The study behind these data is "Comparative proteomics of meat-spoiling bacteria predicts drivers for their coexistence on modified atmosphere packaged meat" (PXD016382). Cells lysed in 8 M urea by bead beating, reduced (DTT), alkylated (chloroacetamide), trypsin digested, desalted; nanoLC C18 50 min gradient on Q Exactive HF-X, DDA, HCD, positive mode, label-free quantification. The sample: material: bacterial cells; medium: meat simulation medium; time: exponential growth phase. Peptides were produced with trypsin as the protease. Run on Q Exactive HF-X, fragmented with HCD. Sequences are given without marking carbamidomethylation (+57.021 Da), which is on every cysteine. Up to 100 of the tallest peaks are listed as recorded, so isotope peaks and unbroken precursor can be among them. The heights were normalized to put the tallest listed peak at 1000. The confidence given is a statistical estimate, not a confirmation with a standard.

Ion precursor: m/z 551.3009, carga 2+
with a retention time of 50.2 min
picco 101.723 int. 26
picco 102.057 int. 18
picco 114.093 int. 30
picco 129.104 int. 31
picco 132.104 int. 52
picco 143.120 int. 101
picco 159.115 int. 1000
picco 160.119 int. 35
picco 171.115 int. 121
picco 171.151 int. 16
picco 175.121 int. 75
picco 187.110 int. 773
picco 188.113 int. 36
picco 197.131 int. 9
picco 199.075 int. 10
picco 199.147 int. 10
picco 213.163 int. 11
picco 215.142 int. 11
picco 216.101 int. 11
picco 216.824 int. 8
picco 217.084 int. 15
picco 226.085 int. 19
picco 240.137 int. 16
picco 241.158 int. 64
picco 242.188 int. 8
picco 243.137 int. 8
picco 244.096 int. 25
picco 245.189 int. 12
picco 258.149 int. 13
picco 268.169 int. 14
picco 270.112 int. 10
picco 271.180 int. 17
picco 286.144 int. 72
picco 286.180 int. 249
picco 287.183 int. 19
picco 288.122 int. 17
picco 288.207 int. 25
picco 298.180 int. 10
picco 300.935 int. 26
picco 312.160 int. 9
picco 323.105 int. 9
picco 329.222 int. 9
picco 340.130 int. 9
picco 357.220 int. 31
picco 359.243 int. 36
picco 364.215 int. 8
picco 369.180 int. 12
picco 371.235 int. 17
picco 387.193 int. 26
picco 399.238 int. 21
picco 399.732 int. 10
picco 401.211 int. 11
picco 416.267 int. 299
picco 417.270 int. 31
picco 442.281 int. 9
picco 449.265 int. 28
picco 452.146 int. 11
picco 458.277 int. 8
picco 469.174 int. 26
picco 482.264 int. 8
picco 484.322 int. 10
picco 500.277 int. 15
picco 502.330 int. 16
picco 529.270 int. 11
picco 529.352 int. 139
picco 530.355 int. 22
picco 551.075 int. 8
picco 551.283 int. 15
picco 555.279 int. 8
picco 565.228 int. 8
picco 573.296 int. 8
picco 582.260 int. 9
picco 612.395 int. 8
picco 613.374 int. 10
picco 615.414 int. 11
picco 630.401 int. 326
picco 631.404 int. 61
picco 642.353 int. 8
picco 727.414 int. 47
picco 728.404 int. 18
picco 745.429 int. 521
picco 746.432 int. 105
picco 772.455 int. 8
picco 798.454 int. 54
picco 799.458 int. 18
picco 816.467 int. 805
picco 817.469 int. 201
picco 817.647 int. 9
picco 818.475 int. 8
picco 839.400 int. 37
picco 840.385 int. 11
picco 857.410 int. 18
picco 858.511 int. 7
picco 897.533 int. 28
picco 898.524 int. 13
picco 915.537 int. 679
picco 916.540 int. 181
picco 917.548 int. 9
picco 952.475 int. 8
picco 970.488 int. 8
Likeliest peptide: ENNELKELI - 90%
Modifications: none; Molecular formula: C47H80N12O18; Calculated mass: 1100.5714 Da; Protein match: DUF975 family protein (RAK27_07350, A0AAW9JSH1); Protein positions: 247-255; Organism: Carnobacterium maltaromaticum; Order taken from the database: E1-N2, N3-E4, K6-E7
Annotation: 102.057 = a1; 114.093 = y1-H2O; 132.104 = y1; 216.101 = a2; 226.085 = b2-H2O; 244.096 = b2; 245.189 = y2; 340.130 = b3-H2O; 469.174 = b4-H2O; 484.322 = y4-H2O; 502.330 = y4; 582.260 = b5-H2O; 615.414 = y5; 839.400 = b7-H2O; 840.385 = b7-NH3; 857.410 = b7; 858.511 = y7; 970.488 = b8
Another precursor seems to contribute: SVVADTLGALR, charge 2, m/z 551.32; its peaks: 175.121 = y1; 187.110 = b2; 286.180 = b3; 288.207 = y2; 357.220 = b4; 359.243 = y3; 416.267 = y4; 529.352 = y5; 573.296 = b6; 630.401 = y6; 745.429 = y7; 816.467 = y8; 915.537 = y9